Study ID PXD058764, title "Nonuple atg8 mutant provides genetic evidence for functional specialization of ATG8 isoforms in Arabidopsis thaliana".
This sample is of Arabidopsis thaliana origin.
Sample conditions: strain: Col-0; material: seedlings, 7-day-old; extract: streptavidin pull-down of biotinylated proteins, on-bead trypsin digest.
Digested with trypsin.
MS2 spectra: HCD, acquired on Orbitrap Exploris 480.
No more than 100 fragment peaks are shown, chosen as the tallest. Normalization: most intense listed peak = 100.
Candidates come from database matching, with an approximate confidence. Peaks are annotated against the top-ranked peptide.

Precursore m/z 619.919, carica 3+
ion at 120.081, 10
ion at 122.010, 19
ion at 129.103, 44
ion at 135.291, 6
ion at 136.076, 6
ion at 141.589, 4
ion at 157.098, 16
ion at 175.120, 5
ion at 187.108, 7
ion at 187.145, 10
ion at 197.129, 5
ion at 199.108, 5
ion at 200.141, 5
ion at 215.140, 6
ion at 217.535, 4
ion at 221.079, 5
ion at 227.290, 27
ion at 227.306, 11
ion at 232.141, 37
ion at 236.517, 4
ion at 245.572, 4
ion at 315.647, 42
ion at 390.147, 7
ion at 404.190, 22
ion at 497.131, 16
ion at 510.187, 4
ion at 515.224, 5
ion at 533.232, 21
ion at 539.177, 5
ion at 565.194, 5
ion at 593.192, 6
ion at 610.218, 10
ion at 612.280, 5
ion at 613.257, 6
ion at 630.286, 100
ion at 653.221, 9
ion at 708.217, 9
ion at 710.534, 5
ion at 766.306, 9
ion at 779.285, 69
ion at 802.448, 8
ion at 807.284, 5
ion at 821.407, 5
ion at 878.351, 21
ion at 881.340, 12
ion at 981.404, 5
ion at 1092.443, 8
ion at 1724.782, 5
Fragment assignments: y6 630.286, y7 779.285, a2 129.103, y6++ 315.647, y2 232.141, y4 404.190, y8 878.351, y5 533.232, b2 157.098, b9 881.340, b8 766.306, b7 653.221, y10 1092.443, y7++ 390.147, internal VS 187.108, y6-NH3 613.257, b6 539.177, y6-H2O 612.280, y1 175.120, y5-H2O 515.224
Sequence: GVSGSC[Trioxidation]NIDVVC[Methylthio]PEGDGR (prob. 85%); none of these (prob. 15%)
PTMs: trioxidation on C6 and methylthio (MMTS) blocking on C12
Calculated mass: 1856.7339 Da
Intensity explained: 68%
Backbone bonds with an ion: 12 of 17
From protein: Protease 1 (P15636)
Residues whose order the peaks leave open: G1-V2, S3-C6, G15-D16